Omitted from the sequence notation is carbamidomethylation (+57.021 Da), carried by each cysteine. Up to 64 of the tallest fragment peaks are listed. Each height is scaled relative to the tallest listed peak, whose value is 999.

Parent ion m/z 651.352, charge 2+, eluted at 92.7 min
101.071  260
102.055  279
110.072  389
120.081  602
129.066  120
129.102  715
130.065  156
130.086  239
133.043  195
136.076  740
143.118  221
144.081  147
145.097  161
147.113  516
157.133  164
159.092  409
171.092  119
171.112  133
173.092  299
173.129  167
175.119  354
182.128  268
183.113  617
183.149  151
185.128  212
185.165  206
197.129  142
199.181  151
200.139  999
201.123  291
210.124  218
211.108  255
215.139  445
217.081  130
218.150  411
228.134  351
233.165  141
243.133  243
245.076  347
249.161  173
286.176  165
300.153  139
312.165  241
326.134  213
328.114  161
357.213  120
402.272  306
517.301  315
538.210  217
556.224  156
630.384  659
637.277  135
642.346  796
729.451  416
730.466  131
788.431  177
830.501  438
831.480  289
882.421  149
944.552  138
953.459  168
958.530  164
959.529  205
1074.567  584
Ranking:
#1 QVDETVLDALAK: 0.99
Modifications: none
Intensity explained: 51%
Backbone bonds with an ion: 8 of 11
Stretches of unproven order: Q1-V2, D3-E4, A9-L10
Peak annotations:
m/z 101.07: a1
m/z 102.06: Imm-E
m/z 129.10: y1-H2O
m/z 130.09: y1-NH3
m/z 147.11: y1
m/z 157.13: int. AL-CO
m/z 185.13: int. AL
m/z 200.14: a2
m/z 201.12: y2-NH3
m/z 210.12: b2-H2O
m/z 211.11: b2-NH3
m/z 217.08: int. DE-CO
m/z 218.15: y2
m/z 228.13: b2
m/z 245.08: int. DE
m/z 326.13: b3-NH3
m/z 402.27: y4
m/z 517.30: y5
m/z 556.22: b5-NH3
m/z 630.38: y6
m/z 642.35: precursor-H2O^2+
m/z 729.45: y7
m/z 830.50: y8
m/z 882.42: b8-H2O
m/z 953.46: b9-H2O
m/z 1074.57: y10

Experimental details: Enzyme used for proteolysis: trypsin.